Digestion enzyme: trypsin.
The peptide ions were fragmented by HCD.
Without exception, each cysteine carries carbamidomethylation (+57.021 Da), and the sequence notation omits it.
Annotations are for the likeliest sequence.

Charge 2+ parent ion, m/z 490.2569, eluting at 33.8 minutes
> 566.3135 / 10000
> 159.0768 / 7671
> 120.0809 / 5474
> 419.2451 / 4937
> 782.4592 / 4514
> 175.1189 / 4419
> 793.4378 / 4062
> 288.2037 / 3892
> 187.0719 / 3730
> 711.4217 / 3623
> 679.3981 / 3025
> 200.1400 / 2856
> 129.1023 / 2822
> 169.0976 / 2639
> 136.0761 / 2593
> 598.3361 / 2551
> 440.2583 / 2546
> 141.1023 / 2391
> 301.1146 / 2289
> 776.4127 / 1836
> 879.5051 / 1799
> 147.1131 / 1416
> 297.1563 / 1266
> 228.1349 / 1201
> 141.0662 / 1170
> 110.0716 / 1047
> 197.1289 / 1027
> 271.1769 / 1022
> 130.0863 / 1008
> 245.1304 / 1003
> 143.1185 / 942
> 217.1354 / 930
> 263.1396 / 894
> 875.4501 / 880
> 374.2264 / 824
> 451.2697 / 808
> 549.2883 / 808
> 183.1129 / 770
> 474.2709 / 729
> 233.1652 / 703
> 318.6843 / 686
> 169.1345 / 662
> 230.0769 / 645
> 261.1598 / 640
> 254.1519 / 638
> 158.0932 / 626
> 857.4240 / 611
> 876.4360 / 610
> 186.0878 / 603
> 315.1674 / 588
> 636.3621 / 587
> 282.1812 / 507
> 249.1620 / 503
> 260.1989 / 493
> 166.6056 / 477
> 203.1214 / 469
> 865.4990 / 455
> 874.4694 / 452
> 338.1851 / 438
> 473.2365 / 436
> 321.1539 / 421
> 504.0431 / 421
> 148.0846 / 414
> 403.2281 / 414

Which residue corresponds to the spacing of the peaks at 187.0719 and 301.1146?
Gap of 114.0427 observed, consistent with residue mass 114.0429 for asparagine (N).

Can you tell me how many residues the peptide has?
The peptide is 8 residues long.

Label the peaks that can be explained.
* 175.1189 = y1
* 288.2037 = y2
* 419.2451 = y3
* 566.3135 = y4
* 679.3981 = y5
* 793.4378 = y6
* 187.0719 = b2
* 301.1146 = b3
* 158.0932 = y1-NH3
* 271.1769 = y2-NH3
* 549.2883 = y4-NH3
* 776.4127 = y6-NH3
* 159.0768 = a2
* 186.0878 = int AN
* 200.1400 = int NL-CO
* 217.1354 = int ML-CO
* 228.1349 = int NL
* 233.1652 = int LF-CO
* 245.1304 = int ML
* 261.1598 = int LF
* 120.0809 = imm. F

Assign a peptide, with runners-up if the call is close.
- DANLFMLR - 99%
Looks chimeric with: VPALFIYR (2+), giving b2 197.1289, y2 338.1851, y3 451.2697, y4 598.3361, y5 711.4217, y6 782.4592, y7 879.5051